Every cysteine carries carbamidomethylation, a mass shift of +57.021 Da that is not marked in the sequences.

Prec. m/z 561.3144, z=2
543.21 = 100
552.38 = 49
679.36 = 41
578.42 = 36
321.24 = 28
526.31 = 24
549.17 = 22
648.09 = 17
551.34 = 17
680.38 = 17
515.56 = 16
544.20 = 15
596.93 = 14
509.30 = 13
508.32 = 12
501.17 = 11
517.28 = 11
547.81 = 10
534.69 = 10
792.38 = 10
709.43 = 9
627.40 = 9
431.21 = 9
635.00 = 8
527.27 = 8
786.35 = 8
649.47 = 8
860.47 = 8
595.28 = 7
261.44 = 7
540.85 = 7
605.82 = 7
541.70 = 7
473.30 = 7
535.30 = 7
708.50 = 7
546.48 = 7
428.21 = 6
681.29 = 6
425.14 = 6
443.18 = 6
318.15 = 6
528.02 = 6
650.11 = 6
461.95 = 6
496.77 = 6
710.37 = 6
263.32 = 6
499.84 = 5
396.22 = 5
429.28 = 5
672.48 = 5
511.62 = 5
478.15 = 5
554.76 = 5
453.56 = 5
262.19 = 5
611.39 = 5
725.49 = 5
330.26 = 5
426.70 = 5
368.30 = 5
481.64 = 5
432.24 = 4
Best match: ESLLTFINGK
ID confidence: 99%
Error: +1.3 ppm
Intensity explained: 31%
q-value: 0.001
Order taken from the database: S2-L3, N8-K10
Ions assigned: y(3) at 318.15; y(4) at 431.21; y(5) at 578.42; y(6) at 679.36; y(7) at 792.38; y(9)^2 at 496.77; b(3) at 330.26; b(4) at 443.18; b(4)-H2O at 425.14; b(5)-H2O at 526.31; b(7)-H2O at 786.35; prec-H2O^2 at 552.38; b(5)-H2O+i at 527.27; y(6)+i at 680.38

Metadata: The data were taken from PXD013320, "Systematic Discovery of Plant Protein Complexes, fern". Biological source: Ceratopteris richardii. The sample: run type: fraction series; material: frond extract; extract: native extract, size exclusion chromatography. Proteins were proteolysed with trypsin. Acquisition instrument: Orbitrap Fusion. Fragment tolerance: 0.5 m/z.